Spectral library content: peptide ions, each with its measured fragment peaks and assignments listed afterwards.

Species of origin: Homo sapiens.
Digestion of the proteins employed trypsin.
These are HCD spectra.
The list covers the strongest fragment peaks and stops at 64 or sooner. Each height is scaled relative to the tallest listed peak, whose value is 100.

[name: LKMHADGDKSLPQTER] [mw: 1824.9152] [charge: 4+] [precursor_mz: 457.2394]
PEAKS
101.072:5 Imm-Q
102.056:4 Imm-E
104.054:13 Imm-M
110.072:16 Imm-H
115.088:4
120.082:10
129.103:97
130.088:4
136.076:20
137.105:5
137.117:36
147.114:8
155.128:14
159.114:13
171.150:9
173.130:10
175.121:15 y1
177.103:5
226.120:10 internal PQ
226.166:12
241.113:3 internal MH-CO
251.124:5
269.108:11 internal MH
307.152:18 y5-NH3++
315.666:45 y5++
348.681:4 b6++
390.215:8
390.548:8
396.546:12
405.211:35 y3
449.270:5
453.233:4
454.527:4
471.607:4
471.735:4
485.241:9 y13+++
485.576:9 y13+++ 13C
488.300:8
498.751:4 b9++
510.291:5 b4
516.244:10 y4-NH3
523.584:4
524.259:4
525.785:4
528.275:4 y9-H2O++
528.922:12 y14+++
533.270:28 y4
542.269:16 b10++
565.946:3
571.622:15 y15+++
583.282:4
594.317:15
595.288:5
598.811:5 b11++
614.300:4 y11-H2O++
623.307:11 y11++
630.325:100 y5
632.323:5
637.308:4
658.828:10 y12++
659.336:16
727.365:5 y13++
743.408:10 y6
830.436:13 y7
Match confidence: 99%

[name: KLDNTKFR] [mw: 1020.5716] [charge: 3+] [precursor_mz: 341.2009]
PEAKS
110.072:36
116.072:4
120.082:12 Imm-F
129.103:67
130.087:3
133.128:6
136.077:3
137.117:9
143.120:3
158.093:4 y1-NH3
173.130:40
175.120:35 y1
180.103:3
183.114:10
185.105:15
190.098:4
197.166:13
199.182:2
201.124:18 internal LD-CO
216.100:3 internal NT
217.133:3 y3-NH3++
224.127:3
225.161:3 b2-NH3
229.120:15 internal LD
230.079:4 internal DN
232.141:7
241.647:6
244.142:2
251.152:4
262.153:6
267.165:7 y4-H2O++
276.170:11 y4++
305.164:12 y2-NH3
315.176:3
322.189:100 y2
324.188:7 y5-H2O++
324.678:11 y5-NH3++
329.848:8
333.153:3
333.191:22 y5++
335.524:42 prec-NH3+++
357.218:4 b3
369.201:27
373.187:7
375.238:3
381.699:7 y6-H2O++
382.193:11 y6-NH3++
390.706:40 y6++
438.245:8 y7-H2O++
438.737:12 y7-NH3++
441.294:3
447.248:48 y7++
450.284:42 y3
454.232:8 b4-NH3
462.211:2
482.286:35
537.269:3
551.332:28 y4
648.350:10 y5-NH3
665.376:32 y5
762.395:3 y6-H2O
763.382:9 y6-NH3
780.404:38 y6
791.374:4
Match confidence: 99%